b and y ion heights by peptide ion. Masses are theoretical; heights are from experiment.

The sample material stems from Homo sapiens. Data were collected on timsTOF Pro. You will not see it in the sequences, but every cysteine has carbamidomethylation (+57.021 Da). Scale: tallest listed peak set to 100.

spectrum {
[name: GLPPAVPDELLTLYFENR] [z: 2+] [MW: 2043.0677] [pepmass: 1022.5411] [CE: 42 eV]
1509.758	16.8 = y12
1168.636	22.7 = y9
1055.552	82.4 = y8
989.530	51.3 = b10
942.468	75.6 = y7
565.273	72.3 = y4
535.324	82.4 = b6
365.218	100.0 = b4
}

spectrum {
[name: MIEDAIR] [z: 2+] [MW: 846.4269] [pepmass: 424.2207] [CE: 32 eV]
716.394	65.0 = y6
603.310	94.2 = y5
474.267	100.0 = y4
374.174	73.8 = b3
359.240	22.3 = y3
}

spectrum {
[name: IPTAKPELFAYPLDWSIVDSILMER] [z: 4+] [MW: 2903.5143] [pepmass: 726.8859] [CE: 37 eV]
1231.672	50.7 = b11
1162.614	28.2 = y10
1084.558	64.8 = y18 2+
1075.582	30.3 = y9
1068.609	47.9 = b10
1021.554	32.4 = b18 2+
962.498	36.6 = y8
871.961	35.9 = b15 2+
863.429	35.2 = y7
850.503	39.4 = b8
837.432	38.0 = y14 2+
778.922	61.3 = b14 2+
748.402	62.0 = y6
664.866	72.6 = b12 2+
661.370	60.5 = y5
616.340	79.6 = b11 2+
581.810	50.0 = y10 2+
548.286	100.0 = y4
538.294	88.0 = y9 2+
534.808	48.6 = b10 2+
511.324	36.6 = b5
499.289	89.5 = b9 2+
435.202	38.7 = y3
}